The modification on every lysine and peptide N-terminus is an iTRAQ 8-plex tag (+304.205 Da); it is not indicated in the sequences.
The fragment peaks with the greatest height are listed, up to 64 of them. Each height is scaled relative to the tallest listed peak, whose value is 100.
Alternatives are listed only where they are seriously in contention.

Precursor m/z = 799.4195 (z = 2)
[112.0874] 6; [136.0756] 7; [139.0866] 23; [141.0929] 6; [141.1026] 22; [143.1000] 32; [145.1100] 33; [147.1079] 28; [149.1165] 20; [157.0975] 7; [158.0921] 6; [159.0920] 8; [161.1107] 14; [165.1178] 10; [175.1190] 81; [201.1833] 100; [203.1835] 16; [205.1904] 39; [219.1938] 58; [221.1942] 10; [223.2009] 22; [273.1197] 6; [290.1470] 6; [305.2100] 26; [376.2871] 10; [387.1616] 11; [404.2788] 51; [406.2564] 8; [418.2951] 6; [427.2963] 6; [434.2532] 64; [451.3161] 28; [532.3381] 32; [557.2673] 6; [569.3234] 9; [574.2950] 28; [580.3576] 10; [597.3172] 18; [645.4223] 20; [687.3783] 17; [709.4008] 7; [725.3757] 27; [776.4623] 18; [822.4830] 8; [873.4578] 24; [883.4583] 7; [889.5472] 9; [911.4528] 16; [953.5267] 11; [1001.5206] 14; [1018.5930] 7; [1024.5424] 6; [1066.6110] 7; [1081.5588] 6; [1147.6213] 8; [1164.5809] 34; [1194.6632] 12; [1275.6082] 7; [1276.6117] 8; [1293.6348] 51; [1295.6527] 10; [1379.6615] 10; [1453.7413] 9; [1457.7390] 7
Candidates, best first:
- EYQWIGLNDR (very high, 99%)
Modifications: only the fixed ones
Molecular formula: C65[13C]7H108N19[15N]O21
Monoisotopic mass: 1596.8203 Da
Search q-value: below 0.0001
Protein: Brevican (A0A3Q1FNC1)
Location: 1109-1118
Order not fixed by the main ion series: none
Annotation: 112.0874 -> imm. R-NH3; 136.0756 -> imm. Y; 158.0921 -> y1-NH3+; 159.0920 -> imm. W; 175.1190 -> y1+; 273.1197 -> y2-NH3+; 290.1470 -> y2+; 305.2100 -> cleaved tag; 387.1616 -> y3-NH3+; 406.2564 -> a1+; 434.2532 -> b1+; 557.2673 -> y5-NH3+; 569.3234 -> a2+; 574.2950 -> y5+; 597.3172 -> b2+; 687.3783 -> y6+; 725.3757 -> b3+; 873.4578 -> y7+; 883.4583 -> a4+; 911.4528 -> b4+; 1001.5206 -> y8+; 1024.5424 -> b5+; 1081.5588 -> b6+; 1164.5809 -> y9+; 1194.6632 -> b7+

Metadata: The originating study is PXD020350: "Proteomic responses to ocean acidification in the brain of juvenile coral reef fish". Biological source: Acanthochromis polyacanthus. Sample conditions: material: whole brain; time: juvenile, 5 weeks old; extract: protein, tryptic peptides, SCX fractionated; mixed channels: control and elevated CO2 (short-term, long-term, inter-generational) for sensitive and tolerant parental phenotypes. The digest was prepared with trypsin. The peptides were measured on Q Exactive HF.